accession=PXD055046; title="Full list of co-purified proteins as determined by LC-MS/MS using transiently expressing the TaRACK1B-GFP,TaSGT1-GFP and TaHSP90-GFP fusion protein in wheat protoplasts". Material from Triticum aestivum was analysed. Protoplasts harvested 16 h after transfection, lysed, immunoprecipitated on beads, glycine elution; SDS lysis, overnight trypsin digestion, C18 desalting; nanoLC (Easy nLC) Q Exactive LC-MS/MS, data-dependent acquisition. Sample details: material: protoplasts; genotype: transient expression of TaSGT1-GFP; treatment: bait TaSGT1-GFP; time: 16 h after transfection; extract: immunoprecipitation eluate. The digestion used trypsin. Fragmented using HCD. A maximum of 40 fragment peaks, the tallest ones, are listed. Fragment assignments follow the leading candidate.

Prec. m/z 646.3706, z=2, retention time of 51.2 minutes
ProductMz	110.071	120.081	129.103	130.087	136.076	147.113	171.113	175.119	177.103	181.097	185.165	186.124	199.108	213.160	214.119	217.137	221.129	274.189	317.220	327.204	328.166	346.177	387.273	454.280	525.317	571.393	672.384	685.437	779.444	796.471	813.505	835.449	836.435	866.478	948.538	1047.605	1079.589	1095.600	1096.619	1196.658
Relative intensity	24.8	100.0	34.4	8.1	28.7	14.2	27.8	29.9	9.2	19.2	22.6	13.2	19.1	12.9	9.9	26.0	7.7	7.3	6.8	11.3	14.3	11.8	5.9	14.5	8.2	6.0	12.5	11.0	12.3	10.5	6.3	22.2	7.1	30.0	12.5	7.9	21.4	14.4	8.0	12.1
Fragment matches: 175.119 -> y1, 779.444 -> y7, 866.478 -> y8, 1079.589 -> y10, 213.160 -> b2, 327.204 -> b3, 185.165 -> a2, 120.081 -> F immonium
Leading candidate: IVNVSSGFSLLR, 0.90
PTMs: none
Elemental formula: C58H98N16O17
Monoisotopic mass: 1290.7296 Da
Precursor mass error: -2.3 ppm
Matched intensity: 35%
Cleavages seen: 5 of 11
Order taken from the database: I1-V2, S6-L11